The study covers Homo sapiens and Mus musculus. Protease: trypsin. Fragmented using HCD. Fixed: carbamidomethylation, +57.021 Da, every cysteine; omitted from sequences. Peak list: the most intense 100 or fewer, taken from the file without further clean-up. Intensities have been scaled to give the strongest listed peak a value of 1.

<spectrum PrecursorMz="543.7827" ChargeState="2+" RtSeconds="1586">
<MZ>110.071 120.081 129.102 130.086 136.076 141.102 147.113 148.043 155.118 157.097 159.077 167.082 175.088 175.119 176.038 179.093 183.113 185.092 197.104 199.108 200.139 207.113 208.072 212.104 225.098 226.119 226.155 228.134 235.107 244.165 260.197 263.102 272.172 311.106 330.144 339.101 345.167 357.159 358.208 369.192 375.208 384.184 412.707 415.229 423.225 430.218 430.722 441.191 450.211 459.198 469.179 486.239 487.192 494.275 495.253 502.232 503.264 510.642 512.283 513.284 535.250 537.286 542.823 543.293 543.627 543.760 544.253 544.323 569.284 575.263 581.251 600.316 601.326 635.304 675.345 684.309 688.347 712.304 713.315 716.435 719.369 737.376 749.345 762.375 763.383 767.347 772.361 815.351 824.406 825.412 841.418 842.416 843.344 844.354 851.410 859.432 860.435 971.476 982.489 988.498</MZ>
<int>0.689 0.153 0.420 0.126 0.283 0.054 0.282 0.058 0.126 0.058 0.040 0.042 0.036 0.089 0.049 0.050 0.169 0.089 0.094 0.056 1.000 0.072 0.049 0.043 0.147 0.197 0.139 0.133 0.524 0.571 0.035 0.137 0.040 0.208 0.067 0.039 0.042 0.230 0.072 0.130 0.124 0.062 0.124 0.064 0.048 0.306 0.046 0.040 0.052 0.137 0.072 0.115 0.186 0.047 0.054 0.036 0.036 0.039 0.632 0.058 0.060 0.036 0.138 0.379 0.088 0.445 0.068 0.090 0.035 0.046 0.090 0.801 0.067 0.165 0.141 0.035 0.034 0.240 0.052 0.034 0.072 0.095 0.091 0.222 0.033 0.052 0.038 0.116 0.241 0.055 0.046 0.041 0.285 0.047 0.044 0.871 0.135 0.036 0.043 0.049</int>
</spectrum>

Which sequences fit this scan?
NLPSYPGPNK, high, 99%

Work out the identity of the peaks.
200.139 [a2], 859.432 [y8], 512.283 [y5], 129.102 [y1-18], 430.218 [y8^2+], 136.076 [imm. Y], 147.113 [y1], 762.375 [y7], 675.345 [y6], 860.435 [y8 isotope], 228.134 [b2], 130.086 [y1-17], 358.208 [y3], 415.229 [y4], 513.284 [y5 isotope], 495.253 [y5-17], 841.418 [y8-18], 430.722 [y8^2+ isotope], 842.416 [y8-18 isotope], 502.232 [internal PSYPG], 763.383 [y7 isotope]
Another precursor seems to contribute: DFSHPQMPK (2+, m/z 543.75): 244.165 [y2], 263.102 [b2], 375.208 [y3], 487.192 [b4], 503.264 [y4], 600.316 [y5], 712.304 [b6], 737.376 [y6], 824.406 [y7], 843.344 [b7], 971.476 [y8]